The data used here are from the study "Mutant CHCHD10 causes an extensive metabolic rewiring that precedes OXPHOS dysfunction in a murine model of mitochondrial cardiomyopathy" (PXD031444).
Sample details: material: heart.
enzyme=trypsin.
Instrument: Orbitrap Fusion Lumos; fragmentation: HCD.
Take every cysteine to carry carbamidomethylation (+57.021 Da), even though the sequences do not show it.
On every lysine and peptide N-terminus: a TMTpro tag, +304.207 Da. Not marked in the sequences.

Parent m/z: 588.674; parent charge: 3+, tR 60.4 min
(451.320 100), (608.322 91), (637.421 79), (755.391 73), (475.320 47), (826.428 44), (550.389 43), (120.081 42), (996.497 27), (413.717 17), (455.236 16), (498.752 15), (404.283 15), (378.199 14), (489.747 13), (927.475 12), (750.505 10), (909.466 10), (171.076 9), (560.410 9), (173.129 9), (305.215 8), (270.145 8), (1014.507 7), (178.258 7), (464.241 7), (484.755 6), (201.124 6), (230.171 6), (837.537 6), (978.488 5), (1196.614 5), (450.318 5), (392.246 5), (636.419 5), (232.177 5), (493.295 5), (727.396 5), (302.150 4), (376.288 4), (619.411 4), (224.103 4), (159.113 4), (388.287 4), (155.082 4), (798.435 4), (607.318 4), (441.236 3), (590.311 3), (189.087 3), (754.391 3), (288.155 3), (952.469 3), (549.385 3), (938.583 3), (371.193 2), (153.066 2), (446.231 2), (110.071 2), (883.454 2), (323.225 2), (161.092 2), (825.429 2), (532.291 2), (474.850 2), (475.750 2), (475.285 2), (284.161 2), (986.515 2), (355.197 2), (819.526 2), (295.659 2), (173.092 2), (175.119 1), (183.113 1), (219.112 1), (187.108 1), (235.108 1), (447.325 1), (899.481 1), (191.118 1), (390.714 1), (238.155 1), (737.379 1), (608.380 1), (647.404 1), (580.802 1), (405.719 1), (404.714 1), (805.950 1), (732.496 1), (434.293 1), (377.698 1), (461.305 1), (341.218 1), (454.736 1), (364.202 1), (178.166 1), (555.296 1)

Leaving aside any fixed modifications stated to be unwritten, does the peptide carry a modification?
No reportable modification.

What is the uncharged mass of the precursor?
The value is 1763.000 Da, the product of (m/z − 1.00728) and 3.

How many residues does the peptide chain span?
Peptide length = 11 residues.

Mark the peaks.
{"120.081": "immonium F", "155.082": "int. AT-H2O", "159.113": "int. SV-CO", "161.092": "int. TS-CO", "171.076": "int. TS-H2O", "173.092": "int. AT", "173.129": "int. SL-CO", "183.113": "int. SL-H2O", "187.108": "int. SV", "189.087": "int. TS", "191.118": "int. FA-CO", "201.124": "int. SL", "219.112": "int. FA", "270.145": "int. SLS-H2O", "288.155": "int. SLS", "305.215": "intact tag", "392.246": "b1", "434.293": "y1-NH3", "451.320": "y1", "475.285": "b2-H2O", "493.295": "b2", "550.389": "y2", "590.311": "b3-H2O", "608.322": "b3", "619.411": "y3-H2O", "637.421": "y3", "727.396": "a4", "732.496": "y4-H2O", "737.379": "b4-H2O", "750.505": "y4", "755.391": "b4", "798.435": "a5", "819.526": "y5-H2O", "826.428": "b5", "837.537": "y5", "899.481": "a6", "909.466": "b6-H2O", "927.475": "b6", "938.583": "y6", "986.515": "a7", "996.497": "b7-H2O", "1014.507": "b7", "1196.614": "b9-H2O"}

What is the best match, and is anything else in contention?
1) STDFATSLSVK (prob. 99%)